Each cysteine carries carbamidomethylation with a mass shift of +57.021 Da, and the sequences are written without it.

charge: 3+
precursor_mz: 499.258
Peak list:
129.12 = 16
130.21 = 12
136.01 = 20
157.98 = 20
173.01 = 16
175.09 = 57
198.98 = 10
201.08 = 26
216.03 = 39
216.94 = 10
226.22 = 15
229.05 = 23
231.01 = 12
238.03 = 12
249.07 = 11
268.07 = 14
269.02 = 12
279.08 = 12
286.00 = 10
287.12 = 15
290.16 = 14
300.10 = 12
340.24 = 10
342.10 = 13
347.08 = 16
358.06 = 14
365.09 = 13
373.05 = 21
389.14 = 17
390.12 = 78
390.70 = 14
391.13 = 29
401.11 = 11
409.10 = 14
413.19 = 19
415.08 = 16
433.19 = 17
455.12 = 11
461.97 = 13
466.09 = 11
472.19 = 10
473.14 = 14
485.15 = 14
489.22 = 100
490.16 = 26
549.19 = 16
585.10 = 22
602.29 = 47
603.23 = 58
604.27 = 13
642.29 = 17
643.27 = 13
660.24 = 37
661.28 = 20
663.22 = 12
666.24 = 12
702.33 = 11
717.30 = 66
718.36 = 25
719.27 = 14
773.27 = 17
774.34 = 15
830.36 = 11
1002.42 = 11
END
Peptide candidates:
* SQMFTALDLVSQR, firm, 99%
Modifications: none; Calculated mass: 1494.7501 Da; Cleavages seen: 9 of 12; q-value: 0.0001
Peak annotations:
489.22  y4
390.12  y3
717.30  y6
175.09  y1
602.29  y5
216.03  b2
490.16  y4 isotope
718.36  y6 isotope
347.08  b3
666.24  b6
1002.42  y9
830.36  y7
198.98  b2-17
472.19  y4-17

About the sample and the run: The sample is from Trichodesmium erythraeum IMS101. Conditions of this sample: strain: IMS101. Enzyme: trypsin. Analysis was carried out on Orbitrap Fusion. MS2 resolution: low (0.5 m/z tolerance).